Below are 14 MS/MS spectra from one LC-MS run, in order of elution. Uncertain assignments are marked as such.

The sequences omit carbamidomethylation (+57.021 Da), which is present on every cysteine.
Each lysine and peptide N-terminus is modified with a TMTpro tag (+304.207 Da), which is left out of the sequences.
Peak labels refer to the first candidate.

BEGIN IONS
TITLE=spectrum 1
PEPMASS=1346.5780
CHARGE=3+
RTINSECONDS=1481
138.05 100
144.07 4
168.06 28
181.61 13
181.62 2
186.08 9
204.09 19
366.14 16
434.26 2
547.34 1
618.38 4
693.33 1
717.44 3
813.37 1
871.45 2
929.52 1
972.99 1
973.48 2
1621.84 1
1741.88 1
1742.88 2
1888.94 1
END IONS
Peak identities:
b1: 434.26
b2: 547.34
b3: 618.38
b4: 717.44
b6: 929.52
ox HexNAc fragment: 138.05
ox HexNAc fragment: 144.07
ox HexNAc-2H2O: 168.06
ox HexNAc-H2O: 186.08
ox HexNAc: 204.09
ox HexHexNAc: 366.14
Y1++: 871.45
Y2++: 972.99
Y1: 1741.88
Y2++ iso1: 973.48
Y1 iso1: 1742.88
Proposed sequence: ELAVPDGYTNR plus an N-glycan near 2499 Da; its composition is open (confidence 90%)

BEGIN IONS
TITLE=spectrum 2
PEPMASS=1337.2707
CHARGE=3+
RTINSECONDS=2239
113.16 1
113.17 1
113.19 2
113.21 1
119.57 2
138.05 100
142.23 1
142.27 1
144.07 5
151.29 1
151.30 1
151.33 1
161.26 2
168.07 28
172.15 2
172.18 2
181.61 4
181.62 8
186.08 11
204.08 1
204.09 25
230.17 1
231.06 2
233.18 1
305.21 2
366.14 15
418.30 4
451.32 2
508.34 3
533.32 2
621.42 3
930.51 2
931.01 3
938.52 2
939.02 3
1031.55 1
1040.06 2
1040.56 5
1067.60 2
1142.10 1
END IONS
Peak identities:
y1: 451.32
y2: 508.34
y3: 621.42
b1: 418.30
b2: 533.32
ox HexNAc fragment: 138.05
ox HexNAc fragment: 144.07
ox HexNAc-2H2O: 168.07
ox HexNAc-H2O: 186.08
ox HexNAc: 204.09
ox HexHexNAc: 366.14
Y0++: 938.52
Y1++: 1040.06
tag ion: 305.21
Y0++ iso1: 939.02
Proposed sequence: LDNYSTQELGK with an N-glycan of about 2134 Da, composition not settled (confidence 90%)

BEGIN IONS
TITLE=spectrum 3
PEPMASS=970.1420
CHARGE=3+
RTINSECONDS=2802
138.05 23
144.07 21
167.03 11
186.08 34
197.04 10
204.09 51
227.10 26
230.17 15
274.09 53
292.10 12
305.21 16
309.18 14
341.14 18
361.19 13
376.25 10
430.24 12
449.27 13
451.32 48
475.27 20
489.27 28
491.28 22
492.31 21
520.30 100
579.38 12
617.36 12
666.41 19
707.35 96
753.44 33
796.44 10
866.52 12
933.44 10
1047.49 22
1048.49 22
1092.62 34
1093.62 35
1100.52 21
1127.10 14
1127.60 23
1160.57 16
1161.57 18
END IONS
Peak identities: no assignments
Proposed sequence: no confident match

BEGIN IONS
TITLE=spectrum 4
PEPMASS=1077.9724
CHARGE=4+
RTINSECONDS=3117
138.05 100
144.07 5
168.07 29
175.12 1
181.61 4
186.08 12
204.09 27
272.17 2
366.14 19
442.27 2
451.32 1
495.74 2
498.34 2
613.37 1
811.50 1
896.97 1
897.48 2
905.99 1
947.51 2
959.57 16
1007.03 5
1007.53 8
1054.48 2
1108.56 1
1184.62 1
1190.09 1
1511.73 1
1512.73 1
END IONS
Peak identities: no assignments
Proposed sequence: none found

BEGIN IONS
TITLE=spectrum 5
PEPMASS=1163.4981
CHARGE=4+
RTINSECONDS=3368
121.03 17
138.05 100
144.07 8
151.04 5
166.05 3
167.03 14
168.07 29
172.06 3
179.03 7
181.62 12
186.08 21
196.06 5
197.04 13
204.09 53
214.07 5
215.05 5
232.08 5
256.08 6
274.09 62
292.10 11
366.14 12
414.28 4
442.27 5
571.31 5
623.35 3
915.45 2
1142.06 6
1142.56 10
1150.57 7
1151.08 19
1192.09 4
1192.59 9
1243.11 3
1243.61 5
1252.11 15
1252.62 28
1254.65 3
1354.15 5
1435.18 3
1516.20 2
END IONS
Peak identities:
y5: 623.35
y7: 915.45
b1: 442.27
b2: 571.31
a1: 414.28
ox HexNAc fragment: 138.05
ox HexNAc fragment: 144.07
ox HexNAc-2H2O: 168.07
ox HexNAc-H2O: 186.08
ox HexNAc: 204.09
ox HexHexNAc: 366.14
Y0++: 1150.57
Y1++: 1252.11
Y1++ iso1: 1252.62
Proposed sequence: HENTSSSPIQYEFSLTR carrying about 2351 Da of N-glycan of unsettled composition (confidence 90%)

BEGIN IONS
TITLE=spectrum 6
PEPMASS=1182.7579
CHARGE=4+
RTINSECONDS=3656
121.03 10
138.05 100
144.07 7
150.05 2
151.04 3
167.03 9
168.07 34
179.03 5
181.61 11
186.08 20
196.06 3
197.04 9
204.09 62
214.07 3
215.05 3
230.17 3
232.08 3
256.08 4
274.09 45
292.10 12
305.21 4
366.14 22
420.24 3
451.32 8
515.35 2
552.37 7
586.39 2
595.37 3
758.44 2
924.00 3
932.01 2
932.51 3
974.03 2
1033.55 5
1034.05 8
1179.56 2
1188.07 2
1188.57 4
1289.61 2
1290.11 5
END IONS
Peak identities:
y1: 451.32
y2: 552.37
b1: 420.24
ox HexNAc fragment: 138.05
ox HexNAc fragment: 144.07
ox HexNAc-2H2O: 168.07
ox HexNAc-H2O: 186.08
ox HexNAc: 204.09
ox HexHexNAc: 366.14
Y0++: 1188.07
Y1++: 1289.61
tag ion: 305.21
Y0++ iso1: 1188.57
Y1++ iso1: 1290.11
Proposed sequence: DTCTQECSYFNITK carrying about 2353 Da of N-glycan of unsettled composition (confidence 90%)

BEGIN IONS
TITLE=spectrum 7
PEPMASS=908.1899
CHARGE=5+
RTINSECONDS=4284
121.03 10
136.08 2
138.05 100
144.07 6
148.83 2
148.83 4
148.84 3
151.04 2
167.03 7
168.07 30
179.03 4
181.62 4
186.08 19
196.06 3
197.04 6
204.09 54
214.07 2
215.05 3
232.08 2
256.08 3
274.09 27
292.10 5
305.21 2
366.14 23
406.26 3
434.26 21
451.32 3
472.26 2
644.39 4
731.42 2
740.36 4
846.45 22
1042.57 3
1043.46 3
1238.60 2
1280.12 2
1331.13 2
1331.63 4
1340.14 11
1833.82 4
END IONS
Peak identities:
b1: 434.26
b3: 644.39
b4: 731.42
b5: 846.45
b7: 1042.57
a1: 406.26
ox HexNAc fragment: 138.05
ox HexNAc fragment: 144.07
ox HexNAc-2H2O: 168.07
ox HexNAc-H2O: 186.08
ox HexNAc: 204.09
ox HexHexNAc: 366.14
Y0++: 1238.60
Y1++: 1340.14
Y immonium: 136.08
tag ion: 305.21
Proposed sequence: EPLSDPVGTCYLSTDNFTR with an N-glycan of about 2061 Da, composition not settled (confidence 90%)

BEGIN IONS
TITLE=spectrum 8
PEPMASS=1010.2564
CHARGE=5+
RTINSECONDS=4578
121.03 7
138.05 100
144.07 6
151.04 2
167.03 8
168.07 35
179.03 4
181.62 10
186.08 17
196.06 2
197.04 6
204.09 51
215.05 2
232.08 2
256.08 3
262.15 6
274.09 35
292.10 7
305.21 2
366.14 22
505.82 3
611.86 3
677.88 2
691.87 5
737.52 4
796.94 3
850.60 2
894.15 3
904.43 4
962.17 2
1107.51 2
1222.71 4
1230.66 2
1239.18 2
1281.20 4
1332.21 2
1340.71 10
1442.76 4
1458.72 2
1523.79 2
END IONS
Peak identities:
y2: 262.15
b1: 737.52
b2: 850.60
b3++: 505.82
b5: 1222.71
b5++: 611.86
b6++: 691.87
b8++: 796.94
ox HexNAc fragment: 138.05
ox HexNAc fragment: 144.07
ox HexNAc-2H2O: 168.07
ox HexNAc-H2O: 186.08
ox HexNAc: 204.09
ox NeuAc-H2O: 274.09
ox NeuAc: 292.10
ox HexHexNAc: 366.14
Y1+++: 894.15
Y0++: 1239.18
Y1++: 1340.71
tag ion: 305.21
Proposed sequence: KLCPDCPLLAPLN(HexNAc5Hex6NeuAc2)DSR (confidence 90%)
Cleavages seen: 7 of 15
Taxon: Bos taurus
Order not shown by the fragments: P4-D5, P7-L8, L9-D14, S15-R16

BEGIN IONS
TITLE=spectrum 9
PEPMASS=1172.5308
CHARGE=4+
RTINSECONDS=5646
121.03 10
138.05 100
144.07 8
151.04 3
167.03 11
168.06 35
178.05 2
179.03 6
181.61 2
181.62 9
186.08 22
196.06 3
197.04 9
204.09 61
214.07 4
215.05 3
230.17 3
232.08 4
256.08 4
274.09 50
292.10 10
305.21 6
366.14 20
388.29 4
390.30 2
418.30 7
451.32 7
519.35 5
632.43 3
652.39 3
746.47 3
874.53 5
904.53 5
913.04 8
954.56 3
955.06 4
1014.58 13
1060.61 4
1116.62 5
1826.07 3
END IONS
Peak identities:
y1: 451.32
y3: 652.39
b1: 418.30
b2: 519.35
b3: 632.43
b4: 746.47
b5: 874.53
b6: 1060.61
a1: 390.30
ox HexNAc fragment: 138.05
ox HexNAc fragment: 144.07
ox HexNAc-2H2O: 168.06
ox HexNAc-H2O: 186.08
ox HexNAc: 204.09
ox NeuAc-H2O: 274.09
ox NeuAc: 292.10
ox HexHexNAc: 366.14
Y0++: 913.04
Y1++: 1014.58
tag ion: 305.21
Proposed sequence: LTINQWISN(HexNAc5Hex6NeuAc3)K picked at isotope +1 (confidence 90%)
Cleavages seen: 8 of 9
Taxon: Bos taurus
Order not shown by the fragments: S8-N9

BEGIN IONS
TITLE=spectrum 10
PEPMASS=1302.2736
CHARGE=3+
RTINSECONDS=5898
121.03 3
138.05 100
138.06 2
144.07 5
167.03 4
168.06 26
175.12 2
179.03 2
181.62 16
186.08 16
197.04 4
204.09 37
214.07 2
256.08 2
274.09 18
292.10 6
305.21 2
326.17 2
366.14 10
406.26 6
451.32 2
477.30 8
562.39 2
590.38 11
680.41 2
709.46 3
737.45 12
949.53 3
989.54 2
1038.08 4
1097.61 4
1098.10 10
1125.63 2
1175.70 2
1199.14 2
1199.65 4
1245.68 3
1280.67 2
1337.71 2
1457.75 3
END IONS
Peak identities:
y1: 175.12
b1: 406.26
b2: 477.30
b3: 590.38
b4: 737.45
b6: 949.53
b8: 1175.70
a3: 562.39
a4: 709.46
ox HexNAc fragment: 138.05
ox HexNAc fragment: 144.07
ox HexNAc-2H2O: 168.06
ox HexNAc-H2O: 186.08
ox HexNAc: 204.09
ox NeuAc-H2O: 274.09
ox NeuAc: 292.10
ox HexHexNAc: 366.14
Y1++: 1097.61
Y2++: 1199.14
int PDL: 326.17
tag ion: 305.21
Y1++ iso1: 1098.10
Y2++ iso1: 1199.65
Proposed sequence: TALFPDLLAQGN(HexNAc4Hex5NeuAc1)ASLR (confidence 90%)
Cleavages seen: 7 of 15
Taxon: Homo sapiens
Order not shown by the fragments: P5-D6, A9-L15

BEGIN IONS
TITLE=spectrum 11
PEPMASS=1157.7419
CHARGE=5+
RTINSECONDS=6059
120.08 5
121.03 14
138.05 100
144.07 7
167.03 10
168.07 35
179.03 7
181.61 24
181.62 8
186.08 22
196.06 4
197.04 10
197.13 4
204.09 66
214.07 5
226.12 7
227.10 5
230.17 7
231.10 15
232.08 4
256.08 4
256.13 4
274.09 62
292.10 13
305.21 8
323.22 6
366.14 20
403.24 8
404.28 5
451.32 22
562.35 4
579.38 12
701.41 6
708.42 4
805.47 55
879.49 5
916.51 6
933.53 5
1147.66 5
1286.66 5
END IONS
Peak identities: no assignments
Proposed sequence: no confident match

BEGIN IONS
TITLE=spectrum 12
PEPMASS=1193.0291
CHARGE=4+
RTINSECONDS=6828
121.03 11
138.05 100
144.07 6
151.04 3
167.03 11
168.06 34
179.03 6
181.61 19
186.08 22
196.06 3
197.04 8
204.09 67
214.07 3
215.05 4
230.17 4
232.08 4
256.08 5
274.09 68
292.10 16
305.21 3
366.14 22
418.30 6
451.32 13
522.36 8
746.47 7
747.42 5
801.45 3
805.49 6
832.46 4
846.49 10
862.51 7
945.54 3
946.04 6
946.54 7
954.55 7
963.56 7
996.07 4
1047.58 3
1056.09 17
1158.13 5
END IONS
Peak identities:
y1: 451.32
y2: 522.36
y4: 805.49
y5: 862.51
y6: 963.56
b1: 418.30
b5: 832.46
b6: 945.54
ox HexNAc fragment: 138.05
ox HexNAc fragment: 144.07
ox HexNAc-2H2O: 168.06
ox HexNAc-H2O: 186.08
ox HexNAc: 204.09
ox NeuAc-H2O: 274.09
ox NeuAc: 292.10
ox HexHexNAc: 366.14
Y0++: 954.55
Y1++: 1056.09
tag ion: 305.21
Proposed sequence: LGGWN(HexNAc5Hex6NeuAc3)ITGPWAK (confidence 90%)
Cleavages seen: 7 of 11
Taxon: Homo sapiens
Order not shown by the fragments: G2-N5, P9-W10

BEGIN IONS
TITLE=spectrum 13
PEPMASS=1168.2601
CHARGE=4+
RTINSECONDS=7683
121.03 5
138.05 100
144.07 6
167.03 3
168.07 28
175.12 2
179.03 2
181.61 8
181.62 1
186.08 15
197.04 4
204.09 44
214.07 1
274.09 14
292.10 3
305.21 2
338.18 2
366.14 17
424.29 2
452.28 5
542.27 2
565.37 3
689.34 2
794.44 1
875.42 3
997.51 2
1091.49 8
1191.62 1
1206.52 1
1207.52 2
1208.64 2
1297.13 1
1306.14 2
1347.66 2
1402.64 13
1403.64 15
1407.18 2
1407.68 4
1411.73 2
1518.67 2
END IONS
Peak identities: no assignments
Proposed sequence: no peptide assigned

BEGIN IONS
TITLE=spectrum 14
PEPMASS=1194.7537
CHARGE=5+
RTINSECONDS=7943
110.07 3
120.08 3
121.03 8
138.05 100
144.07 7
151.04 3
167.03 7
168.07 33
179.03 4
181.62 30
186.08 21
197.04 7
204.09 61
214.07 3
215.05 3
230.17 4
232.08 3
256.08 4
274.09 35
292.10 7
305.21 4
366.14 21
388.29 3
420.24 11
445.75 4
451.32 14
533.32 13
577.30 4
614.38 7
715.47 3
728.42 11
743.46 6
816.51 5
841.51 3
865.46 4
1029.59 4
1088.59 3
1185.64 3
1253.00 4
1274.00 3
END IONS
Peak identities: no assignments
Proposed sequence: unknown

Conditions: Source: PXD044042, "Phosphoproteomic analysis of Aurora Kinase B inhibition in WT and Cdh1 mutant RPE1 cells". Species of origin: Homo sapiens. Sample details: strain: RPE1; material: cells; tmt mix: wild type and Cdh1 mutant, barasertib and untreated. Digested with trypsin. MS instrument: Orbitrap Eclipse | fragmentation: HCD.